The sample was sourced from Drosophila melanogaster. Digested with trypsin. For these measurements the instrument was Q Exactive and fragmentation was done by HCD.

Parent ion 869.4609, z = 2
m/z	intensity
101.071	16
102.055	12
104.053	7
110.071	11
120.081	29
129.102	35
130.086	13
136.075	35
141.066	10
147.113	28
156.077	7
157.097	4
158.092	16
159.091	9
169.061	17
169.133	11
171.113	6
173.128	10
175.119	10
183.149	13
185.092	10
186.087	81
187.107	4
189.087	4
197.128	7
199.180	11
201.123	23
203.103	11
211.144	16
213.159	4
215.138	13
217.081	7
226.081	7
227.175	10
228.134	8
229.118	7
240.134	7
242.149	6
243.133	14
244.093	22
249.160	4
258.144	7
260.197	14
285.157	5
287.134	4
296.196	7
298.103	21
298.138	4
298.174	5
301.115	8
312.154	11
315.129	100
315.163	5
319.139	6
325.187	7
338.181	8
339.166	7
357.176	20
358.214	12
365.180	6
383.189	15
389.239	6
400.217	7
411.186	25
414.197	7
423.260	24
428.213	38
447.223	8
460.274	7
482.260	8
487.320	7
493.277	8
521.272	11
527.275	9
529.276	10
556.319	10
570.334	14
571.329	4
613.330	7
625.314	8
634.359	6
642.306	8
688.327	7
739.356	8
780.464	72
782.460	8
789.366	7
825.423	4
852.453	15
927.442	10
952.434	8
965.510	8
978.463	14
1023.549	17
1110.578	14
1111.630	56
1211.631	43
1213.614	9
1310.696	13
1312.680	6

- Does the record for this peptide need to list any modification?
  Nope.

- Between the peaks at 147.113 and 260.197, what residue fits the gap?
  Here the gap is 113.084, a match for leucine or isoleucine (L/I) with its residue mass of 113.084.

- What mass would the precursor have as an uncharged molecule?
  1736.907 Da; that is (m/z − 1.00728) times 2.

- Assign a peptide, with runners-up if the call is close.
  1) ANELVTSGADPLFYLK (prob. 0.99)

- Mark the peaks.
  102.055 → immonium E
120.081 → immonium F
129.102 → y1-H2O
130.086 → y1-NH3
136.075 → immonium Y
147.113 → y1
158.092 → a2
169.061 → b2-NH3
173.128 → int. VT-CO
183.149 → int. PL-CO
186.087 → b2
189.087 → int. TS
201.123 → int. VT
211.144 → int. PL
213.159 → int. LV
215.138 → int. EL-CO
226.081 → int. NE-H2O
243.133 → int. EL
244.093 → int. NE
260.197 → y2
287.134 → a3
298.103 → b3-NH3
315.129 → b3
339.166 → int. NEL-H2O
357.176 → int. NEL
358.214 → int. PLF
400.217 → a4
411.186 → b4-NH3
423.260 → y3
428.213 → b4
521.272 → int. PLFY
570.334 → y4
634.359 → int. PLFYL
780.464 → y6
1023.549 → y9
1110.578 → y10
1211.631 → y11
1310.696 → y12

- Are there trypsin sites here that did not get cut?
  Zero missed sites.

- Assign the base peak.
  m/z 315.129 represents b3, namely the first 3 residues (ANE), charge 1+.

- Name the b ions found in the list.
  b2, b3 and b4.

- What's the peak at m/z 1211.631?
  m/z 1211.631 is labelled y11, which refers to the last 11 residues (TSGADPLFYLK), charge 1+.